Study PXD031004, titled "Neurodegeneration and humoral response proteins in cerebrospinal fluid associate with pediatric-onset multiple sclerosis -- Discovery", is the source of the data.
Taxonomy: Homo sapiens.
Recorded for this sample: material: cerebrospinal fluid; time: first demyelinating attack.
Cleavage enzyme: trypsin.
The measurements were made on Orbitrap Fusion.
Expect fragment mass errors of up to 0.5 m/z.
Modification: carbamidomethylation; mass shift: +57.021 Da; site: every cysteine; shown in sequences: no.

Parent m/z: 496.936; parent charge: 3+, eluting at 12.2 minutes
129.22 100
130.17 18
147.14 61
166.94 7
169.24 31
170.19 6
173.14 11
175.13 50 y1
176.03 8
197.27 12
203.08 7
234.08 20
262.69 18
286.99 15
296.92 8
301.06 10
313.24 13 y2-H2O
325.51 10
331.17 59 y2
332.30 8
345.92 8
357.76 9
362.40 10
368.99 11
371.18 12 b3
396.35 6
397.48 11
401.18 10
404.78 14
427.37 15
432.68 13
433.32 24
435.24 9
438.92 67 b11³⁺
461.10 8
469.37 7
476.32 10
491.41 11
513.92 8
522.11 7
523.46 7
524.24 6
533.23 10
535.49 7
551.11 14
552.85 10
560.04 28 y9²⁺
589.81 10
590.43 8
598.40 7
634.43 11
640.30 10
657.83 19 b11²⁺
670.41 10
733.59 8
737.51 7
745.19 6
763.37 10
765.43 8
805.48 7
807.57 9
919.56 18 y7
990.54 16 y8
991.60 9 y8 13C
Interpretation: EKIQAIIDSCRR
Match confidence: very weak, 35%
Not ruled out: other (moderate, 65%)